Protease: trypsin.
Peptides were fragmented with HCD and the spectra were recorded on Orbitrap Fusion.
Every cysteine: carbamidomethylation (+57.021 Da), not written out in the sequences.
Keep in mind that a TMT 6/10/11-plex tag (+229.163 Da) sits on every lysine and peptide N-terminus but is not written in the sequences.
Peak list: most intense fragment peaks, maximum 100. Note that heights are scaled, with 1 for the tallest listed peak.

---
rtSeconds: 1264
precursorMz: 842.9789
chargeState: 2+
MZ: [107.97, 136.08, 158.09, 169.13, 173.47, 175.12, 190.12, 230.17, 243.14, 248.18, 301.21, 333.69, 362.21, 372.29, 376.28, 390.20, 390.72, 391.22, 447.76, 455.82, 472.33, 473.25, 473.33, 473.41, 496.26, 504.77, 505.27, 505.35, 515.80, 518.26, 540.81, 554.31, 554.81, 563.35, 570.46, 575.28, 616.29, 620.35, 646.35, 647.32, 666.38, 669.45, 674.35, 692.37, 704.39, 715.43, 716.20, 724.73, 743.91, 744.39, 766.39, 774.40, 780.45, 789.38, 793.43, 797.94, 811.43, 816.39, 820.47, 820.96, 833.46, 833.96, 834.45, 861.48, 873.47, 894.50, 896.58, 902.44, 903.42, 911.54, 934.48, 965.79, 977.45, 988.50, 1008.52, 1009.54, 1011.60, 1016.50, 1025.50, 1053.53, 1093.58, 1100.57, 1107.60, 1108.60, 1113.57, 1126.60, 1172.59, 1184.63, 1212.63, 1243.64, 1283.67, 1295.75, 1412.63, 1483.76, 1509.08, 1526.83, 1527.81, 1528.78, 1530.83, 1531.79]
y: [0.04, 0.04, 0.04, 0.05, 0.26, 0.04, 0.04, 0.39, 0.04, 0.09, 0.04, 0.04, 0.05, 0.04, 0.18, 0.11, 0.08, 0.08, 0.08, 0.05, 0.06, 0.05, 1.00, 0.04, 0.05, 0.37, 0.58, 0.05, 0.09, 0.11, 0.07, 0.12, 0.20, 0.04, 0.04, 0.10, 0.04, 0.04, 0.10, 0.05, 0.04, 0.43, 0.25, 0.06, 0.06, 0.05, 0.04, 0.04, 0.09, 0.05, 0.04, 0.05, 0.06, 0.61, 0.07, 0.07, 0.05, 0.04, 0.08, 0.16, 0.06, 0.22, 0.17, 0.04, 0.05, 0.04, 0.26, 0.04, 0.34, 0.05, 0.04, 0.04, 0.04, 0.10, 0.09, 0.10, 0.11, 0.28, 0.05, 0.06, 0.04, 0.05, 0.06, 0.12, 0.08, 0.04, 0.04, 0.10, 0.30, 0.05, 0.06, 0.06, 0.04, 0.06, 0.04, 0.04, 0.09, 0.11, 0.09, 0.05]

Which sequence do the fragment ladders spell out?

Precursor m/z 842.9789 at 2+ works out to 1683.943 Da neutral mass.

y series, read from the C-terminus, beginning at water plus a proton (19.018):
y1 376.28: +357.26 = K(+229.16)
y2 473.33: +97.05 = P
y4 669.45: +196.12 = a gap consistent with P + V
y6 896.58: +227.13 = a gap consistent with A + R, or L/I + N, or Q + V
y7 1011.60: +115.02 = a gap consistent with D
y(n) 1295.75: +284.15 = a gap consistent with Q + R
MH+ exceeds the last y ion by 389.20, corresponding to C(+57.02) with the terminal +229.16

The b series is read from the N-terminus and starts from a proton (1.007):
b1 390.20: +389.19 = C(+57.02) with the terminal +229.16
b(n) 518.26: +128.06 = a gap consistent with Q, or A + G
b(n) 575.28: +57.02 = G
b(n) 674.35: +99.07 = V
b(n) 789.38: +115.03 = a gap consistent with D
b(n) 903.42: +114.04 = N
b(n) 1016.50: +113.08 = L/I
b(n) 1113.57: +97.07 = P
b(n) 1212.63: +99.06 = V
Mass difference, last b ion to MH+ minus H2O: 454.31 = a gap consistent with K(+229.16) + P

Partial sequence: C[128.06]GV[115.03]NLPVPK. Mass does not tell L from I, so L stands for either.

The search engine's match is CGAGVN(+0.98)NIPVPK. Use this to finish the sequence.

128.06 Da is GA, whose residues add up to 128.059.
115.03 Da is N(+0.98), whose residues add up to 115.027.
Peptide mass: 1683.938 Da (calculated).

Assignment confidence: 99%
Assignments: 230.17 (intact tag), 362.21 (a1), 376.28 (y1), 390.20 (b1), 473.33 (y2), 518.26 (b3), 575.28 (b4), 646.35 (a5), 669.45 (y4), 674.35 (b5), 789.38 (b6), 833.96 (p-18^2+), 896.58 (y6), 903.42 (b7), 1011.60 (y7), 1016.50 (b8), 1113.57 (b9), 1184.63 (a10), 1212.63 (b10), 1295.75 (y11)